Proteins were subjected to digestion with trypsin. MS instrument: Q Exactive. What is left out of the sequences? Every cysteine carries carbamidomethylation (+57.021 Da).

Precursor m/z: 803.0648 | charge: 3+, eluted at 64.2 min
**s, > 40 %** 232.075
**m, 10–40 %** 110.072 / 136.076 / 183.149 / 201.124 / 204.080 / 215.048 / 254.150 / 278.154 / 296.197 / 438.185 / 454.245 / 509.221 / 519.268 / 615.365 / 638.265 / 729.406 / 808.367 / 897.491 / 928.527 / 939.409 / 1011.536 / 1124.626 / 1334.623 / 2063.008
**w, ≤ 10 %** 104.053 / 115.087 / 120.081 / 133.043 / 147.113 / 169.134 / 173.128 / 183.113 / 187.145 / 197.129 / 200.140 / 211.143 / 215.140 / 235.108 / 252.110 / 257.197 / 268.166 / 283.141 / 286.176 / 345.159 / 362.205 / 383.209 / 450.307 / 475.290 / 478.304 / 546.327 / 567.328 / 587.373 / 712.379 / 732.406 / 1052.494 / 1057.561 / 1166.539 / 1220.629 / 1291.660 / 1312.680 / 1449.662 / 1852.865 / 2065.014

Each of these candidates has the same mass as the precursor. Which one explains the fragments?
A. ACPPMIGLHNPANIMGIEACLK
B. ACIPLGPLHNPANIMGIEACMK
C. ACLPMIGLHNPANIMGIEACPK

The answer is B.

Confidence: 99%
Peak assignments: immonium M 104.053, immonium H 110.072, immonium C(cam) 133.043, y1 147.113, int(IP-CO) 183.149, a2 204.080, int(IP) 211.143, b2 232.075, int(HN) 252.110, int(PLG) 268.166, y2 278.154, int(NPA) 283.141, b3 345.159, y3 438.185, int(PLGPL) 478.304, y4 509.221, int(PLGPLH) 615.365, y5 638.265, y7 808.367, y8 939.409, y9 1052.494, y10 1166.539, y12 1334.623, y19 2063.008
Probably co-isolated: VTIAYEPVWAIGTGK (2+, m/z 802.94): b2 201.124, y4 362.205, y5 475.290, y6 546.327, y7 732.406, y9 928.527, y10 1057.561, y11 1220.629, y12 1291.660